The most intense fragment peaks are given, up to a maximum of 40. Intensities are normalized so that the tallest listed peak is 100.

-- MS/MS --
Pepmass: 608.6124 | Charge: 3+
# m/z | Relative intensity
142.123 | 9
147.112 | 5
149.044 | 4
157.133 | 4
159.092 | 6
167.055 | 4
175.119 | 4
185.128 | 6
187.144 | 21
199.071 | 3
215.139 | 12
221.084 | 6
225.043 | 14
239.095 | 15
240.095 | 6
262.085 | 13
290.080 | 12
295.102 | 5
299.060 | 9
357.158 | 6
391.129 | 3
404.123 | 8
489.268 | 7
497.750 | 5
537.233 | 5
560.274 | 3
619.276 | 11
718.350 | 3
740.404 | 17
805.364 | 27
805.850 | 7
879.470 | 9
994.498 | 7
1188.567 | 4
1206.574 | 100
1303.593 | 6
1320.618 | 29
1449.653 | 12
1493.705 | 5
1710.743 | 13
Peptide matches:
- ITC(+57.02)ENPDDSFRPSTGK | 99%
Mods: carbamidomethylation on C3
Formula: C75H118N22O29S
Calculated mass: 1822.8156 Da
Precursor error: -0.1 ppm
Explained intensity: 63%
From protein: Acetyl-CoA carboxylase (pod-2, H2L0M0)
Location: 555-570
Species: Caenorhabditis elegans
Order not shown by the fragments: P6-D7, S9-R11, P12-G15
Fragment ions:
y1 147.112
a2 187.144
b2 215.139
internal-TC(+57.02) 262.085
internal-C(+57.02)E 290.080
b3-H2O 357.158
internal-TC(+57.02)E 391.129
internal-C(+57.02)EN 404.123
y5 489.268
y9++ 497.750
y14+++ 537.233
y8 879.470
y9 994.498
y11-H2O 1188.567
y11 1206.574
y12-NH3 1303.593
y12 1320.618
y13 1449.653
y15 1710.743

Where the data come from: Sampled organism(s): Caenorhabditis elegans. Sample details: material: whole worm lysate, RNA bait pulldown; time: gravid adult; medium: NGM plates with E. coli HB101. Proteolysis was carried out with trypsin. Tandem mass spectra were obtained on Q Exactive. The software merged each recognised isotope cluster into one peak at charge 1.